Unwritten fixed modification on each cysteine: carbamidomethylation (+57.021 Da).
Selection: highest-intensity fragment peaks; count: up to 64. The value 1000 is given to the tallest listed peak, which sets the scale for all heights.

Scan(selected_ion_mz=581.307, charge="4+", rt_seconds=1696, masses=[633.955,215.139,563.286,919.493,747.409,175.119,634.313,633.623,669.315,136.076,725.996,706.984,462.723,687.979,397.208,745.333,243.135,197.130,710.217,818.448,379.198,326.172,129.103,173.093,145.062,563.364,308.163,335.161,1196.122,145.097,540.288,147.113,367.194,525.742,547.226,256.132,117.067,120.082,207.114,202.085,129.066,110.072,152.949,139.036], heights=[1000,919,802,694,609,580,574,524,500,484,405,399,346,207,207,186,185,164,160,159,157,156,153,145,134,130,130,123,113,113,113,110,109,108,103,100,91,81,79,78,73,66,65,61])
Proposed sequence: YPGIADRMQKEITALAPSTMK picked at isotope +1
Estimated confidence: high, 90%
Close rivals: nothing close
Monoisotopic mass: 2320.1919 Da | Bonds covered: 7 of 20 | Residues the ladder does not order: P2-I12, L15-A16, P17-S18, T19-M20
Annotated peaks: 129.103 (y1-H2O); 136.076 (imm(Y)); 147.113 (y1); 379.198 (y3); 540.288 (y20^4); 563.286 (y5); 747.409 (y7); 818.448 (y8); 919.493 (y9)

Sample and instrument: Organism(s): Homo sapiens. Fragmentation | HCD.